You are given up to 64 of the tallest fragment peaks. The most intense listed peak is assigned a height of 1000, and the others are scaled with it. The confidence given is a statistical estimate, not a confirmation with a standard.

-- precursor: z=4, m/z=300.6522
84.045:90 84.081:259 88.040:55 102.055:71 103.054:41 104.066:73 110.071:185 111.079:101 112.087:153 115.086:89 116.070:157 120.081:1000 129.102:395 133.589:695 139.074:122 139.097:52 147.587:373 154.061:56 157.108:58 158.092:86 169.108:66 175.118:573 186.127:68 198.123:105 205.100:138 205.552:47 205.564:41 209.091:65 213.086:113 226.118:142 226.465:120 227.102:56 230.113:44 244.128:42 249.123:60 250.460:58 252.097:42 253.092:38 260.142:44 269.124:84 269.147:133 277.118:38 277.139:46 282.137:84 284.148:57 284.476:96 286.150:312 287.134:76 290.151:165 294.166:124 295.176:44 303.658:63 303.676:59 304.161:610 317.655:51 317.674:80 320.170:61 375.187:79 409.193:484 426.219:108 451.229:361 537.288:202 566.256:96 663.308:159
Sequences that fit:
1. RHDKPDFER - high, 99%
Formula: C51H78N18O16 | Calculated mass: 1198.5843 Da | Share of listed intensity explained: 67% | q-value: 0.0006 | Order taken from the database: R1-H2
Ions assigned: imm(E-H2O) = 84.045; imm(K-NH3) = 84.081; imm(D) = 88.040; imm(E) = 102.055; imm(H) = 110.071; imm(R-NH3) = 112.087; imm(F) = 120.081; b(2)-NH3++ = 139.074; b(2)++ = 147.587; y(1)-H2O = 157.108; y(1)-NH3 = 158.092; y(1) = 175.118; b(3)++ = 205.100; int(PD) = 213.086; y(3)++ = 226.118; int(DK) = 244.128; int(FE-CO) = 249.123; b(6)+++ = 250.460; int(HD) = 253.092; b(4)-H2O++ = 260.142; b(4)++ = 269.147; int(FE) = 277.118; b(2)-NH3 = 277.139; y(2)-H2O = 286.150; y(2)-NH3 = 287.134; b(2) = 294.166; y(2) = 304.161; b(5)++ = 317.674; b(6)++ = 375.187; b(3) = 409.193; y(3) = 451.229; b(4) = 537.288; y(4) = 566.256; y(5) = 663.308

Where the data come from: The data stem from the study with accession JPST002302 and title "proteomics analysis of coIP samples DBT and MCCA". This one is from Mus musculus. Conditions of this sample: genotype: wild type; treatment: IgG control pull-down. The peptides come from proteins digested with trypsin. Instrument = Q Exactive; fragmentation = HCD.